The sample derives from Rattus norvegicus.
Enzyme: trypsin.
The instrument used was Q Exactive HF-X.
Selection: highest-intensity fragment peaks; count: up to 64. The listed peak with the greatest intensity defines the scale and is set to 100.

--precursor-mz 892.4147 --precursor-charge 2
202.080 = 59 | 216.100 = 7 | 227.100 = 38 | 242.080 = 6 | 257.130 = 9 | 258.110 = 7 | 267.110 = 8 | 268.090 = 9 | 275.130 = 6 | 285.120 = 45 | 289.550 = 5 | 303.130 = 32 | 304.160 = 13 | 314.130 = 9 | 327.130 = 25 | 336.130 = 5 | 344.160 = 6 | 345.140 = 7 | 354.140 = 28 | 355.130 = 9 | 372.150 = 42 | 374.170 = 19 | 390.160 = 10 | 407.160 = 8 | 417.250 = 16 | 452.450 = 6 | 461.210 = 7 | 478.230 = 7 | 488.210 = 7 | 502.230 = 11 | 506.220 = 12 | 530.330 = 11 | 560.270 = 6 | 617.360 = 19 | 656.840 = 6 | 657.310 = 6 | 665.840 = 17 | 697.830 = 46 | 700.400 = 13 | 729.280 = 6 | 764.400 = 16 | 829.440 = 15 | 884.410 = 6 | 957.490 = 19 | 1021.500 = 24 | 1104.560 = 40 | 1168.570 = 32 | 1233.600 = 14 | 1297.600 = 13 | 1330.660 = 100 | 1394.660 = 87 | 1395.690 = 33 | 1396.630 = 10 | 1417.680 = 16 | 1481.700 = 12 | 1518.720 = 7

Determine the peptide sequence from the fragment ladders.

Precursor record: m/z 892.4147 | charge 2+ | neutral mass 1782.815 Da.

Start at 19.018 (water plus a proton) and follow the y series from the C-terminus:
y2 304.160: +285.142 = a mass that would fit E + R, or V + W
y3 417.250: +113.090 = L/I
y4 530.330: +113.080 = L/I
y5 617.360: +87.030 = S
y6 764.400: +147.040 = M(+15.99)
y8 1021.500: +257.100 = a mass that would fit A + W, or E + Q
y9 1168.570: +147.070 = F
y10 1297.600: +129.030 = E
y11 1394.660: +97.060 = P
y12 1481.700: +87.040 = S
Going from the last y ion to the whole peptide (MH+): 302.12 = a stretch that the mass alone does not identify

b series, N-terminal end first, starting from the mass of a proton (1.007):
b2 202.080: +201.073 = a mass that would fit N + S
b3 303.130: +101.050 = T
b4 390.160: +87.030 = S

The steps fix [201.073]TSPEF[257.100]M(ox)SLL[285.142], where a mass stands for residues that they leave open. Leu and Ile weigh the same, so both are written L.

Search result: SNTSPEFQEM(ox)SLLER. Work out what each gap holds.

201.073 = SN (calculated 201.075)
257.100 = QE (calculated 257.101)
285.142 = ER (calculated 285.144)
The whole peptide comes to 1782.809 Da, against 1782.815 measured.

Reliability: 0.99
Assigned peaks:
- 304.160: y(2)
- 417.250: y(3)
- 530.330: y(4)
- 617.360: y(5)
- 764.400: y(6)
- 1021.500: y(8)
- 1168.570: y(9)
- 1297.600: y(10)
- 1394.660: y(11)
- 697.830: y(11)^2
- 1481.700: y(12)
- 202.080: b(2)
- 303.130: b(3)
- 390.160: b(4)
- 700.400: y(6)-64
- 829.440: y(7)-64
- 1330.660: y(11)-64
- 665.840: y(11)-64^2
- 285.120: b(3)-18
- 372.150: b(4)-18
- 275.130: a(3)
- 216.100: NT internal
- 258.110: QE internal
- 374.170: PEF internal
- 502.230: PEFQ internal